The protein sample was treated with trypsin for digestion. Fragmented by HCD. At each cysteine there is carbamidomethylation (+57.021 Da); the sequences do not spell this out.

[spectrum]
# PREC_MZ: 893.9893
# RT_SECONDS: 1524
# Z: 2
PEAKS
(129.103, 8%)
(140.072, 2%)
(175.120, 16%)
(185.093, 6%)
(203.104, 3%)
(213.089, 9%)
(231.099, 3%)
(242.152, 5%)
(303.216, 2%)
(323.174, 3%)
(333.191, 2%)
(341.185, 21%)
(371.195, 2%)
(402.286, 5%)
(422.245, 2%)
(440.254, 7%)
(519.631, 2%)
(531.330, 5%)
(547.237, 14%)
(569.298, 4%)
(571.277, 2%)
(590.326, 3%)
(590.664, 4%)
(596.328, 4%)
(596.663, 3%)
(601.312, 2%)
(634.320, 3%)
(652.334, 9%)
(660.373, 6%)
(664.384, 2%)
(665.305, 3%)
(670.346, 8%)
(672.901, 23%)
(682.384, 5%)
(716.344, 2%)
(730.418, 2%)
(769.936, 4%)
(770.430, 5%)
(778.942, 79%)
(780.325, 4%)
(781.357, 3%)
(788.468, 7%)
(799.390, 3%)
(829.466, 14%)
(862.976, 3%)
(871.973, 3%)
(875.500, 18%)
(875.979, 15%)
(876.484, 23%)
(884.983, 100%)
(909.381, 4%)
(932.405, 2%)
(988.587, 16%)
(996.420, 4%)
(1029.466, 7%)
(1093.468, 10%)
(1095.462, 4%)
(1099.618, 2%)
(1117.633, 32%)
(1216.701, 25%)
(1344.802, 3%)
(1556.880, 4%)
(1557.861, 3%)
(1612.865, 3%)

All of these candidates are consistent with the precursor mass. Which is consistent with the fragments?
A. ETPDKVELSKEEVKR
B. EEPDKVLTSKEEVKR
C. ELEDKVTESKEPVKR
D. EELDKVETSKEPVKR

Answer A: ETPDKVELSKEEVKR. Matched ions (b and y): 21 for A, 9 for B, 5 for C and 5 for D.

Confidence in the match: 99%
Peak labels: 175.120 is y1 +R | 303.216 is y2 +K | 402.286 is y3 +V | 531.330 is y4 +E | 660.373 is y5 +E | 788.468 is y6 +K | 875.500 is y7 +S | 988.587 is y8 +L | 1117.633 is y9 +E | 1216.701 is y10 +V | 1344.802 is y11 +K | 672.901 is y11(2+) | 730.418 is y12(2+) +D | 1556.880 is y13 +P | 778.942 is y13(2+) | 829.466 is y14(2+) +T | 231.099 is b2 +ET | 571.277 is b5 +PDK | 670.346 is b6 +V | 799.390 is b7 +E | 1612.865 is b14 | 1099.618 is y9-H2O | 664.384 is y11-NH3(2+) | 769.936 is y13-H2O(2+) | 770.430 is y13-NH3(2+) | 213.089 is b2-H2O | 652.334 is b6-H2O | 203.104 is a2 | 884.983 is precursor-H2O(2+) | 341.185 is int. PDK | 440.254 is int. PDKV | 569.298 is int. PDKVE | 682.384 is int. PDKVEL